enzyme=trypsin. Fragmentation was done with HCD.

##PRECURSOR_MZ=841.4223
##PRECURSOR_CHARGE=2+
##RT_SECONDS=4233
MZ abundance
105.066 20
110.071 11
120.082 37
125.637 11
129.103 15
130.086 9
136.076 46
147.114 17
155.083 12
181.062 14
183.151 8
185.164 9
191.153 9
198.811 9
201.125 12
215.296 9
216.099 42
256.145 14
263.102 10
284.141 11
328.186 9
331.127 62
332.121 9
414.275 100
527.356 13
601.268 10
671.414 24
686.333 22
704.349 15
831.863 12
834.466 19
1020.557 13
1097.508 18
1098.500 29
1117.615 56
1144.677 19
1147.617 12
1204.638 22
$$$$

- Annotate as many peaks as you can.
  147.114 (y1+) | 414.275 (y4+) | 527.356 (y5+) | 671.414 (y7+) | 1020.557 (y9+) | 1117.615 (y10+) | 1204.638 (y11+) | 216.099 (b2+) | 331.127 (b3+) | 129.103 (y1-H2O+) | 130.086 (y1-NH3+) | 155.083 (int PG) | 201.125 (int SI) | 256.145 (int PW-CO) | 263.102 (int DF) | 284.141 (int PW) | 704.349 (int PWYGSI) | 120.082 (immonium F) | 136.076 (immonium Y)

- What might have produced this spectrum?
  {"SQDFSPWYGSIPGLK": 0.99}

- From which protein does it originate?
  Pyruvate dehydrogenase E1 component subunit beta, mitochondrial (PDB1, P32473), residues 165 to 179.

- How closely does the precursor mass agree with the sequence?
  From the calculated m/z, 841.4147, an error of +9.1 ppm follows.

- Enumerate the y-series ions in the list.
  y1, y4, y5, y7, y9, y10 and y11.

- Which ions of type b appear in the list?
  b2 and b3.